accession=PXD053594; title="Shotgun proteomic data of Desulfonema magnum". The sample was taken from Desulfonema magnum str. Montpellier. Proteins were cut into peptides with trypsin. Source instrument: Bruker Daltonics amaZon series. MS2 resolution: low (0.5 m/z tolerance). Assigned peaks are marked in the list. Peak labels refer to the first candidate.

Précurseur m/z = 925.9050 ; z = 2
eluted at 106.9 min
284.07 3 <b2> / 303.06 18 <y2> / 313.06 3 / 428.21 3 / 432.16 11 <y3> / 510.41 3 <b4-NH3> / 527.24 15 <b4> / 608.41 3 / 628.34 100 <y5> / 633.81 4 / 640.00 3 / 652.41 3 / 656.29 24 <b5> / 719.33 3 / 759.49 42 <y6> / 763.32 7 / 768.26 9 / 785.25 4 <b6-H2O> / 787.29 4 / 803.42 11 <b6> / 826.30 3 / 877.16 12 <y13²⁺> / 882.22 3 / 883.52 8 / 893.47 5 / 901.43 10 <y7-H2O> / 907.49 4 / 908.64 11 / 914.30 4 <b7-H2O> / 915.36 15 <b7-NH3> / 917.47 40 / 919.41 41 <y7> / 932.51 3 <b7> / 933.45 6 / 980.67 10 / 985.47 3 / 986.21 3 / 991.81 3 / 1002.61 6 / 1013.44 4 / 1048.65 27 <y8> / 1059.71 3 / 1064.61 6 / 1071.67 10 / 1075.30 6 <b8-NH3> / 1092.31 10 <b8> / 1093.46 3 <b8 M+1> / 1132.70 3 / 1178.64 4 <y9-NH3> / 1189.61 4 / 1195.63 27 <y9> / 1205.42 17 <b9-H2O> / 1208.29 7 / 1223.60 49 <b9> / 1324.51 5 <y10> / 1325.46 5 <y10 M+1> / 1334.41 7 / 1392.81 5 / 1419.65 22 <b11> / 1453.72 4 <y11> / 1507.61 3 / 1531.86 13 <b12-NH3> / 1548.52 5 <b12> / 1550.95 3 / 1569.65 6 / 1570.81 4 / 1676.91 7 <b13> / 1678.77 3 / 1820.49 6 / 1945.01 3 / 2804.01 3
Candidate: PWNEEFEC(cam)MPVEQR
Confidence: 99%
Intensity explained: 70%; Cleavages seen: 12 of 13; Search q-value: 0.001; Protein match: Phenylacetate-coenzyme A ligase (dnm_055680, A0A975BPV6); Protein positions: 2-15; Species: Desulfonema magnum; Precursor neutral mass: 1849.795 Da